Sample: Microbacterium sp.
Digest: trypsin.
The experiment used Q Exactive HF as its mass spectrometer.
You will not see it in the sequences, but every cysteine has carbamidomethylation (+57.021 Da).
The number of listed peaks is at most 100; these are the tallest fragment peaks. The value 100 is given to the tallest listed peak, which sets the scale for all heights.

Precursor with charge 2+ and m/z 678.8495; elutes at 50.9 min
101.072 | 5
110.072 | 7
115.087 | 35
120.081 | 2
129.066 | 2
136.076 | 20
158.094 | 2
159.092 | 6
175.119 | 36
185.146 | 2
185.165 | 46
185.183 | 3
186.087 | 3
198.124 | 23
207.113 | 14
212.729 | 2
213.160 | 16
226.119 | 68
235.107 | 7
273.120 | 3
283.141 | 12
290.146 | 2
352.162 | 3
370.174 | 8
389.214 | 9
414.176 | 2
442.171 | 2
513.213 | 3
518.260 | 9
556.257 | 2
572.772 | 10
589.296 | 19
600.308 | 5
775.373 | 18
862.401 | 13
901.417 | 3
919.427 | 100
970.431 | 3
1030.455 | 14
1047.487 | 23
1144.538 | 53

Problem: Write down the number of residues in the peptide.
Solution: Residue count: 12.

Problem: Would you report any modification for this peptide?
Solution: No modification to report.

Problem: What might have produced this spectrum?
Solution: VLPQGSWAEVDR
Match confidence: 99%

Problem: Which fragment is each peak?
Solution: 101.07 is immonium Q | 158.09 is y1-NH3 | 159.09 is immonium W | 175.12 is y1 | 185.17 is a2 | 186.09 is int. QG | 198.12 is int. PQ-CO | 213.16 is b2 | 226.12 is int. PQ | 273.12 is y2-NH3 | 283.14 is int. PQG | 290.15 is y2 | 370.17 is int. PQGS | 389.21 is y3 | 518.26 is y4 | 572.77 is y10++ | 589.30 is y5 | 775.37 is y6 | 862.40 is y7 | 901.42 is y8-H2O | 919.43 is y8 | 1030.46 is y9-NH3 | 1047.49 is y9 | 1144.54 is y10